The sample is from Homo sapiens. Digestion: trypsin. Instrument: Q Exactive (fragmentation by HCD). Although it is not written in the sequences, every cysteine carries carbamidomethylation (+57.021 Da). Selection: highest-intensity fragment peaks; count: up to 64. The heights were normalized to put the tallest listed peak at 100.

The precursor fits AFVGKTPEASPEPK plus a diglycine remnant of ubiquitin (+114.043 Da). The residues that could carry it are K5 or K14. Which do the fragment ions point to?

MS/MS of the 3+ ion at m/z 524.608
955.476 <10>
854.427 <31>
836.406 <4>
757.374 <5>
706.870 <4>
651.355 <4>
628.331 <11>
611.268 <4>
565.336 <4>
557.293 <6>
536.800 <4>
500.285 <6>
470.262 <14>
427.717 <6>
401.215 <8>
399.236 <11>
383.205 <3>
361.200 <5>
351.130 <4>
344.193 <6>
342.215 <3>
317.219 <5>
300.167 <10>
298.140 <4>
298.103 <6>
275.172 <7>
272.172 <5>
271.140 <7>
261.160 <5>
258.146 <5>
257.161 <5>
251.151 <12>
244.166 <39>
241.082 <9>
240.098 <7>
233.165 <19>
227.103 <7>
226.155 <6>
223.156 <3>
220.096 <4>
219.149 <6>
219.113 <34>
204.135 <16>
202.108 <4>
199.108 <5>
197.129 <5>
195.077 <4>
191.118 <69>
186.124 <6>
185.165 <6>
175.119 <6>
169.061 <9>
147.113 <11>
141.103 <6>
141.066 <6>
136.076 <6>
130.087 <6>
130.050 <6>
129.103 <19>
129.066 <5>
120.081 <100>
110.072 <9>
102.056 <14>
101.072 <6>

The modification must be on K5, not on K14, to fit y2+ at 244.166, y4+ at 470.262 and y8+ at 854.427. The site is K5: AFVGK[GG]TPEASPEPK.

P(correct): 99%
Peaks accounted for:
m/z 120.081: Imm-F
m/z 191.118: a2+
m/z 244.166: y2+
m/z 219.113: b2+
m/z 854.427: y8+
m/z 129.103: y1-H2O+
m/z 470.262: y4+
m/z 102.056: Imm-E
m/z 628.331: y6+
m/z 147.113: y1+
m/z 399.236: int VGK[GG]
m/z 300.167: int GK[GG]
m/z 955.476: y9+
m/z 401.215: int GK[GG]T
m/z 227.103: int PE
m/z 500.285: int VGK[GG]T
m/z 130.087: y1-NH3+
m/z 226.155: y2-H2O+
m/z 557.293: y5+
m/z 344.193: int K[GG]T
m/z 427.717: y8++
m/z 199.108: int TP
m/z 272.172: int GK[GG]-CO
m/z 757.374: y7+
m/z 611.268: int PEASPE
m/z 298.140: int PEA
m/z 383.205: int GK[GG]T-H2O